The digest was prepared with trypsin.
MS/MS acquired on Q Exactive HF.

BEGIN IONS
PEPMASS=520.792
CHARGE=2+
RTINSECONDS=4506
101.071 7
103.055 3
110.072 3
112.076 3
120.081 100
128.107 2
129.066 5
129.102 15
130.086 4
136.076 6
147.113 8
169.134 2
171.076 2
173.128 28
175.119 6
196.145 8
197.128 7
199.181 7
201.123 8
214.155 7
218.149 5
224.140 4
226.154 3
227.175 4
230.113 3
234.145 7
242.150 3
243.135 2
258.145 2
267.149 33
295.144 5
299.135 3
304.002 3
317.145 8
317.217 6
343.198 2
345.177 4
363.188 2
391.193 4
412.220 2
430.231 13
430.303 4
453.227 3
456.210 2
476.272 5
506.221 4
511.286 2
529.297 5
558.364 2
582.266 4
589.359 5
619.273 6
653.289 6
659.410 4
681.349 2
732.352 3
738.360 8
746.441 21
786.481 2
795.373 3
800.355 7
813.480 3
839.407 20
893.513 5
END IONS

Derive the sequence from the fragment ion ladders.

At charge 2+, a precursor m/z of 520.792 gives a neutral mass of 1039.569 Da.

y ladder, starting at 19.018 for water plus a proton, read from the C-terminus:
y1 147.113: +128.095 = K
y2 218.149: +71.036 = A
y3 317.217: +99.068 = V
y4 430.303: +113.086 = L/I
y5 558.364: +128.061 = Q
y6 659.410: +101.046 = T
y7 746.441: +87.031 = S
y8 893.513: +147.072 = F
Whole peptide (MH+) minus the last y ion: 147.06 = F

So the match is FFSTQLVAK, and its mass works out to 1039.570 Da. Caveat: nothing in these steps tells L from I.

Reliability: 99%
Interpreted peaks: 147.113: y1; 218.149: y2; 317.217: y3; 430.303: y4; 558.364: y5; 659.410: y6; 746.441: y7; 893.513: y8; 295.144: b2; 129.102: y1-H2O; 130.086: y1-NH3; 201.123: y2-NH3; 267.149: a2; 230.113: int TQ; 299.135: int STQ-H2O; 317.145: int STQ; 343.198: int TQL; 430.231: int STQL; 101.071: immonium Q; 120.081: immonium F
Looks chimeric with: QLFFDSER, charge 2, m/z 521.25; its peaks: 175.119: y1; 242.150: b2; 391.193: y3; 506.221: y4; 653.289: y5; 800.355: y6